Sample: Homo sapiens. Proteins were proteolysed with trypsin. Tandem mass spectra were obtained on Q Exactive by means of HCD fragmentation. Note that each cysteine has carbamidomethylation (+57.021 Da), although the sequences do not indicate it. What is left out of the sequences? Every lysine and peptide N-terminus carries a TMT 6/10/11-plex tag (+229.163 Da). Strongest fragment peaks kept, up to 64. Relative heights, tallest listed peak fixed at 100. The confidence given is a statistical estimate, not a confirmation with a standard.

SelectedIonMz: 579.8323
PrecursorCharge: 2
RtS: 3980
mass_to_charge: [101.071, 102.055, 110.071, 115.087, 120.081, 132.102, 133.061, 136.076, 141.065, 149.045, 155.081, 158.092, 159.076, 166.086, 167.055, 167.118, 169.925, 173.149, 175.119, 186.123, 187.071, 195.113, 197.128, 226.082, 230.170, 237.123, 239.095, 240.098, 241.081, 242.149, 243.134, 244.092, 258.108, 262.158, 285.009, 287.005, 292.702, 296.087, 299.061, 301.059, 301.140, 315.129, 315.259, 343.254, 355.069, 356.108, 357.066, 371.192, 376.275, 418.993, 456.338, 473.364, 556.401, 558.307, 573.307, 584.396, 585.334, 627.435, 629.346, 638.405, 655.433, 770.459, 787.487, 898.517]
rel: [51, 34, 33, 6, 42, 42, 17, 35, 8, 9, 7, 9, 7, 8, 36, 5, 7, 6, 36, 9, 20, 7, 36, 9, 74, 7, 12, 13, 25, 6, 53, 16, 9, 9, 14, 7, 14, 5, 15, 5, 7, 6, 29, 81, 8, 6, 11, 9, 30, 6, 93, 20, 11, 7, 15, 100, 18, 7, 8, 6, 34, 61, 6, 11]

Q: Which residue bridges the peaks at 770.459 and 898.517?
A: Delta = 128.058; match: glutamine (Q) (residue mass 128.059).

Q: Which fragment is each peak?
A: 101.071 [immonium Q] | 102.055 [immonium E] | 132.102 [y1] | 230.170 [whole tag] | 243.134 [y2-18] | 315.129 [internal-QAD] | 315.259 [a1] | 343.254 [b1] | 371.192 [y3-18] | 456.338 [b2] | 556.401 [a3] | 584.396 [b3] | 627.435 [a4] | 638.405 [b4-17] | 655.433 [b4] | 770.459 [b5] | 898.517 [b6]

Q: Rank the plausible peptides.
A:
- ILQADQEL: very strong, 98%

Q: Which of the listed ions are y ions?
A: y1.

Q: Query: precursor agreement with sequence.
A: The m/z should be 579.8320 in theory, so the error is +0.5 ppm.

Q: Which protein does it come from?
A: Apolipoprotein L1 (APOL1, O14791), residues 391 to 398.